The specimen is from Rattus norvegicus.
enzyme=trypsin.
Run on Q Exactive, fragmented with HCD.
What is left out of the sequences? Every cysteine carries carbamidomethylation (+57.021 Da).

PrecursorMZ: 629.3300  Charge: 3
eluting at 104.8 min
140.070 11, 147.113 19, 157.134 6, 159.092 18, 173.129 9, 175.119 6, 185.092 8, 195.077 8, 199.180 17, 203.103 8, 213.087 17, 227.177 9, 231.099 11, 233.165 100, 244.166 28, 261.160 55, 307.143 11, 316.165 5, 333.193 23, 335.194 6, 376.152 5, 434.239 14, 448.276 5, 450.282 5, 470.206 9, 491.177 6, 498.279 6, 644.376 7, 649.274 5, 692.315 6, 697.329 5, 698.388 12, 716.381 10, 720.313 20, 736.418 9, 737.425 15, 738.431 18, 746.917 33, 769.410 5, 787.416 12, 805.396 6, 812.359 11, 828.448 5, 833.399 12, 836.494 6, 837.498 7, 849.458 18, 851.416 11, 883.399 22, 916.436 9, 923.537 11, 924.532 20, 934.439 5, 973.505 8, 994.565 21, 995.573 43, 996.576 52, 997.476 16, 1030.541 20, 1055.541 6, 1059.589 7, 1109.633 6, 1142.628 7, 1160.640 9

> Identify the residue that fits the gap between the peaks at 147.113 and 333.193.
The observed gap, 186.080, agrees with the residue mass of tryptophan (W), 186.079.

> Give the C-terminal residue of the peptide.
Lysine, K.

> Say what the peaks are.
147.113 (y1), 333.193 (y2), 434.239 (y3), 644.376 (y5), 1055.541 (y9), 698.388 (y12 2+), 746.917 (y13 2+), 498.279 (y13 3+), 828.448 (y14 2+), 231.099 (b2), 316.165 (y2-NH3), 213.087 (b2-H2O), 376.152 (b3-H2O), 203.103 (a2), 159.092 (Imm-W)

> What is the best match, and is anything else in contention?
#1 ETYPALRPEANPLTWK | 0.99